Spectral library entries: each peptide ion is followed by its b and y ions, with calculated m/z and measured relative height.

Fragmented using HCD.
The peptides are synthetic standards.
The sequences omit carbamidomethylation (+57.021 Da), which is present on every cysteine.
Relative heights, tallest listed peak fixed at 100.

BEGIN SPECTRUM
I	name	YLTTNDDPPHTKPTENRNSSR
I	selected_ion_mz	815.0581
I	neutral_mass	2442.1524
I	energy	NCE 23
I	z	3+
Ion m/z	Relative intensity	ion
277.155	7	b2
367.189	3	y6 2+
378.202	2	b3
530.760	6	y9 2+
708.320	3	b6
762.387	3	y13 2+
810.914	100	y14 2+
823.347	29	b7
925.941	4	y16 2+
982.962	6	y17 2+
1033.486	5	y18 2+
1084.010	12	y19 2+
END SPECTRUM

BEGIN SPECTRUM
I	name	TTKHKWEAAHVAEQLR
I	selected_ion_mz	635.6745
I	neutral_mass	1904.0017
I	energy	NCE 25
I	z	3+
Ion m/z	Relative intensity	ion
175.119	6	y1
203.103	7	b2
288.203	1	y2
331.198	11	b3
391.719	1	b6 2+
416.262	8	y3
426.738	48	y7 2+
456.240	3	b7 2+
462.257	10	y8 2+
468.257	5	b4
491.759	7	b8 2+
497.775	20	y9 2+
527.277	21	b9 2+
545.304	14	y4
562.296	6	y10 2+
595.807	86	b10 2+
616.341	100	y5
645.341	87	b11 2+
655.336	36	y11 2+
680.860	14	b12 2+
715.410	60	y6
719.383	41	y12 2+
745.381	5	b13 2+
787.913	84	y13 2+
809.410	6	b14 2+
851.960	18	y14 2+
852.469	31	y7
865.952	4	b15 2+
911.473	8	b7
923.506	5	y8
982.510	4	b8
994.543	3	y9
1053.548	13	b9
1309.665	4	y11
END SPECTRUM

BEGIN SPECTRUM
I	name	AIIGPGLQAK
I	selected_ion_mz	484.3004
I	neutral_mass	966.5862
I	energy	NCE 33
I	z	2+
Ion m/z	Relative intensity	ion
147.113	3	y1
185.128	40	b2
218.150	4	y2
298.213	3	b3
307.187	37	y6 2+
335.698	4	y7 2+
346.208	13	y3
355.234	3	b4
392.240	1	y8 2+
459.293	5	y4
516.314	13	y5
613.367	52	y6
670.388	100	y7
783.472	54	y8
END SPECTRUM

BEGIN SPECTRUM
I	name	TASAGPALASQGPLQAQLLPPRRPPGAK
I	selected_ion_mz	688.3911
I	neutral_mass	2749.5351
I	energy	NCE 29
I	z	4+
Ion m/z	Relative intensity	ion
173.092	23	b2
260.124	5	b3
331.161	2	b4
388.183	4	b5
469.277	3	y5
485.235	1	b6
488.296	17	y9 2+
544.838	3	y10 2+
556.273	13	b7
580.353	21	y16 3+
599.360	13	y17 3+
601.380	4	y11 2+
642.046	4	y18 3+
665.409	11	y12 2+
669.357	16	b8
671.057	6	y19 3+
694.736	2	y20 3+
700.928	34	y13 2+
732.431	2	y21 3+
740.394	7	b9
764.957	31	y14 2+
788.461	14	y23 3+
807.468	8	y24 3+
821.499	10	y15 2+
827.426	2	b10
831.147	2	y25 3+
860.157	8	y26 3+
870.026	68	y16 2+
898.536	100	y17 2+
962.566	23	y18 2+
1006.082	31	y19 2+
1012.506	4	b12
1041.600	27	y20 2+
1098.142	5	y21 2+
1133.661	2	y22 2+
END SPECTRUM

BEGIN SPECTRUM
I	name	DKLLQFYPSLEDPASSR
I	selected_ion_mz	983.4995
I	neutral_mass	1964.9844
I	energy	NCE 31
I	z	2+
Ion m/z	Relative intensity	ion
175.119	3	y1
244.129	10	b2
262.151	1	y2
349.183	1	y3
357.213	16	b3
420.220	1	y4
470.297	9	b4
517.273	100	y5
529.759	1	y10 2+
598.356	4	b5
611.291	1	y11 2+
632.300	6	y6
745.424	5	b6
748.854	1	y13 2+
761.342	2	y7
874.427	2	y8
908.488	8	b7
925.986	1	y16 2+
961.458	4	y9
1005.540	1	b8
1058.511	55	y10
1092.572	1	b9
1221.575	20	y11
1334.699	1	b11
1368.643	18	y12
1449.726	3	b12
1496.702	10	y13
1609.786	6	y14
1722.870	1	y15
END SPECTRUM

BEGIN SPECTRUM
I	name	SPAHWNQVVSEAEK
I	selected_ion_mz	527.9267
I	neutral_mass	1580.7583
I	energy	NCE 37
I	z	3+
Ion m/z	Relative intensity	ion
147.113	19	y1
185.092	7	b2
256.129	2	b3
276.155	20	y2
282.137	1	y5 2+
290.137	1	b5 2+
331.671	1	y6 2+
347.159	17	b6 2+
347.193	32	y3
393.188	18	b4
411.188	21	b7 2+
460.722	2	b8 2+
476.235	16	y4
563.267	83	y5
579.267	13	b5
662.336	100	y6
663.826	2	y11 2+
693.310	27	b6
699.344	1	y12 2+
718.334	1	b13 2+
761.404	18	y7
821.369	40	b7
889.463	2	y8
920.437	7	b8
1003.505	2	y9
1189.585	1	y10
END SPECTRUM

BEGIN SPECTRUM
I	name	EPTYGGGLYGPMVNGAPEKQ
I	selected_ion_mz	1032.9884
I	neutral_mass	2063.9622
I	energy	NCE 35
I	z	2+
Ion m/z	Relative intensity	ion
147.076	15	y1
227.103	61	b2
275.171	60	y2
501.267	100	y4
572.304	15	y5
629.325	18	y6
743.368	23	y7
842.437	10	y8
1070.530	10	y10
1127.551	21	y11
1290.615	9	y12
1574.763	8	y16
END SPECTRUM

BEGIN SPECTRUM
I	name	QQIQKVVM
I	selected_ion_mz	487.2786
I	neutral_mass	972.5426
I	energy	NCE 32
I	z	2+
Ion m/z	Relative intensity	ion
150.058	100	y1
249.127	60	y2
257.124	19	b2
370.208	13	b3
476.290	31	y4
498.267	10	b4
604.349	14	y5
626.362	10	b5
717.433	12	y6
725.430	19	b6
END SPECTRUM

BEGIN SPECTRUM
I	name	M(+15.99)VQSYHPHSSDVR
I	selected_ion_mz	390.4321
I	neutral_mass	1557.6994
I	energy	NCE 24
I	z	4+
Ion m/z	Relative intensity	ion
175.119	11	y1
247.111	7	b2
274.187	100	y2
282.143	23	y5 2+
312.155	10	y8 3+
366.509	5	y9 3+
381.666	5	b6 2+
389.214	33	y3
395.520	22	y10 3+
399.199	61	y7 2+
438.206	13	y11 3+
467.728	17	y8 2+
471.229	6	y12 3+
476.246	24	y4
549.260	5	y9 2+
563.278	24	y5
592.776	19	y10 2+
END SPECTRUM

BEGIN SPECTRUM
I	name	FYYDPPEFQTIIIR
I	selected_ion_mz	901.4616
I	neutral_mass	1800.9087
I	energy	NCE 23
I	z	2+
Ion m/z	Relative intensity	ion
175.119	2	y1
311.139	14	b2
401.287	5	y3
474.202	4	b3
589.229	19	b4
607.351	100	y10 2+
664.864	6	y11 2+
743.477	3	y6
1213.694	44	y10
1328.721	14	y11
1491.784	6	y12
END SPECTRUM